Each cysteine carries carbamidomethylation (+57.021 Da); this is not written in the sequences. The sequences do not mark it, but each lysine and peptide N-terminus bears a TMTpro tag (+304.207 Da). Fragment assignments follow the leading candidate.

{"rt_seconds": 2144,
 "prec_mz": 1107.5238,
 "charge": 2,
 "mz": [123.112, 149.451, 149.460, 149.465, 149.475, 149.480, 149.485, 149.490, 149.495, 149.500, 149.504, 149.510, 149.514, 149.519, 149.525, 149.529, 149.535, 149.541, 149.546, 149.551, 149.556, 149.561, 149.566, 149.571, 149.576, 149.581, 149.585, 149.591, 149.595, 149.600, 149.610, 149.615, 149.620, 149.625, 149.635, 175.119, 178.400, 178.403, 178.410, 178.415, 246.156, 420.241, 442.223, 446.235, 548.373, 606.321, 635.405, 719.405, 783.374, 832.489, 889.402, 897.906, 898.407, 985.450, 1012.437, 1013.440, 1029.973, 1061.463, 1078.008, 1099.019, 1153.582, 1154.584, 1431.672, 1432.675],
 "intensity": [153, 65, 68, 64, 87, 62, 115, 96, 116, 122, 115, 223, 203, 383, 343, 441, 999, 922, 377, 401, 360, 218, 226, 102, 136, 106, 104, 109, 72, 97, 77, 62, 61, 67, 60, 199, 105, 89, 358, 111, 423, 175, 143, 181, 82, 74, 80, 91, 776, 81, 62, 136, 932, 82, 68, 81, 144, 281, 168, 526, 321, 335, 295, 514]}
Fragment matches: y1 +R (175.119), y2 +A (246.156), y4 +AE (446.235), y7 +HAE (783.374), y8 +D (898.407), y9 +Y (1061.463), y15++ (897.906), b1 +D (420.241), b2 +W (606.321), b3 +I (719.405), b4 +L (832.489), b7 +PSD(+21.98) (1153.582), b9 +YD (1431.672), precursor-NH3++ (1099.019), b7 iso1 (1154.584)
Peptide matches:
#1 DWILPSDYDHAEAEAR, carrying a sodium ion in place of a proton (+21.982 Da) at an undetermined site 90%
Protein's organism: Homo sapiens
Precursor neutral mass: 2213.033 Da

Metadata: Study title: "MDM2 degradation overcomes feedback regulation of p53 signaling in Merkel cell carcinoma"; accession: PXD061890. Sampled organism(s): Homo sapiens. The protein sample was treated with trypsin for digestion. The fragmentation method was HCD, and the measurements were made on Orbitrap Fusion Lumos.